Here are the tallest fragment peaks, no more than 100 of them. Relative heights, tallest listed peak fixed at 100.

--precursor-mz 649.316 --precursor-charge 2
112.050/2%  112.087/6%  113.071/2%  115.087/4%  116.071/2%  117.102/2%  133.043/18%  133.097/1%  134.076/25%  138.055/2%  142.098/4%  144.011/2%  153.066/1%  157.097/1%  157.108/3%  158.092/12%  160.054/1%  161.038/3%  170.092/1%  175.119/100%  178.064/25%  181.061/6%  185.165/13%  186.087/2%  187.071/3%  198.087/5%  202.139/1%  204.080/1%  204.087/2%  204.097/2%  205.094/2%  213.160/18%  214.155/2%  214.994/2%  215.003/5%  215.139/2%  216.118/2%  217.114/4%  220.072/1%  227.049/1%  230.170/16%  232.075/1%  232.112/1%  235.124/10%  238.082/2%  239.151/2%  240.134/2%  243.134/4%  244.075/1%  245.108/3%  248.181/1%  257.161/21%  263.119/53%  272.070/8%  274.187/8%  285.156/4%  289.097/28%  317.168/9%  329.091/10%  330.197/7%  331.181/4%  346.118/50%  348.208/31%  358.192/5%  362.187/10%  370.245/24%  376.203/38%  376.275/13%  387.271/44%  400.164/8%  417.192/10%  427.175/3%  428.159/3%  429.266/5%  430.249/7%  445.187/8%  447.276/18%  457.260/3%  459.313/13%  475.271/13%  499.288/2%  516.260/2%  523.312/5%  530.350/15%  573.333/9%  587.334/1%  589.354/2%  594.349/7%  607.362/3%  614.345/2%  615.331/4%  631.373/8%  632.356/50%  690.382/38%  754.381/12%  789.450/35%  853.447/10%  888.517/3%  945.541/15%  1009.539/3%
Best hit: C[Carbamidomethyl]QGVVC[Carbamidomethyl]AM[Oxidation]K[TMT6plex] (prob. 99%)
PTMs: carbamidomethylation on C1, carbamidomethylation on C6, oxidation on M8 and a TMT 6/10/11-plex tag on K9
Molecular formula: C49[13C]4H93N14[15N]O16S3
Matched intensity: 32%
Cleavages seen: 7 of 8
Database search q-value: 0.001
Protein match: Cold shock domain-containing protein E1 (CSDE1, O75534)
Location: 186-194
Species: Homo sapiens
Neutral mass: 1296.617 Da
Annotation: 133.043 = a1+ | 230.170 = tag ion | 272.070 = b2-NH3+ | 289.097 = b2+ | 329.091 = b3-NH3+ | 346.118 = b3+ | 376.275 = y1+ | 417.192 = a4+ | 427.175 = b4-H2O+ | 428.159 = b4-NH3+ | 445.187 = b4+ | 459.313 = y2-CH4SO+ | 523.312 = y2+ | 530.350 = y3-CH4SO+ | 594.349 = y3+ | 690.382 = y4-CH4SO+ | 754.381 = y4+ | 789.450 = y5-CH4SO+ | 853.447 = y5+ | 888.517 = y6-CH4SO+ | 945.541 = y7-CH4SO+ | 1009.539 = y7+

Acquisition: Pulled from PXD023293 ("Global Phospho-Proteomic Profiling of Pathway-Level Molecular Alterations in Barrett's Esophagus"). The sample comes from Homo sapiens. Experimental condition: material: esophageal biopsy; multiplexed: Barrett's esophagus, paired adjacent normal and non-Barrett's control biopsies. Protein cleavage by trypsin. Mass spectrometer: Q Exactive HF-X. Fragment peaks have been charge-reduced to 1+ wherever their charge could be determined.